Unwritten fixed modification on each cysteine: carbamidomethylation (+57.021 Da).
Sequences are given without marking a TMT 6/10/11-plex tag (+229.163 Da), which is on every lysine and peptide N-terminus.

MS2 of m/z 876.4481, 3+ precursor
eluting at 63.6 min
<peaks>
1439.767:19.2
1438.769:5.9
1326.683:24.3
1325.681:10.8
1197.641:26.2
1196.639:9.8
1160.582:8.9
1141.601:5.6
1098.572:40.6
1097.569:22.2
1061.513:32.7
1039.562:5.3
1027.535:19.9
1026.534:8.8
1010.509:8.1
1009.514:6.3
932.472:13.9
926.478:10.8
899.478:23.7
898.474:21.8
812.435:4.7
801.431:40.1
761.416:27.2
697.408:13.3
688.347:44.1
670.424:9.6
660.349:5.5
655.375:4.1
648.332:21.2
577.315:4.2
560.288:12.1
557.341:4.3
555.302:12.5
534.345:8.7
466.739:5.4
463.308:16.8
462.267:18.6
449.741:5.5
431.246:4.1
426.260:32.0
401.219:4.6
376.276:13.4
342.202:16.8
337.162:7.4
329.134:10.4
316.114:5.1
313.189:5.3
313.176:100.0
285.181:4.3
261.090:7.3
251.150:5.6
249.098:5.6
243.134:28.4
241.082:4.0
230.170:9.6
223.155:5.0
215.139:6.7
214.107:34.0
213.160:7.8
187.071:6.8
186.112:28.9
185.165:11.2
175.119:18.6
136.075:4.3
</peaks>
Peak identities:
  376.276 y1 +K
  463.308 y2 +S
  534.345 y3 +A
  697.408 y4 +Y
  812.435 y5 +D
  926.478 y6 +N
  1039.562 y7 +I
  431.246 b2 +NS
  560.288 b3 +E
  688.347 b4 +Q
  801.431 b5 +I
  932.472 b6 +M
  1061.513 b7 +E
  1160.582 b8 +V
  223.155 y2-H2O^2
  660.349 a4
  316.114 internal-GEE
  136.075 imm(Y)
  230.170 tag ion
Peptide call: NSEQIMEVGEELINDYASK - very high
Formula: C107[13C]8H185N25[15N]2O40S
Precursor mass error: +0.9 ppm
Backbone bonds with an ion: 14 of 18
Protein: ER membrane protein complex subunit 2 (Emc2, B0BNG0)
Residues: 29-47
Organism: Rattus norvegicus
Stretches of unproven order: N1-S2, G9-L12

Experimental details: Biological source: Rattus norvegicus. Experimental condition: material: whole brain. Proteins were proteolysed with trypsin. Acquisition: HCD on Orbitrap Fusion.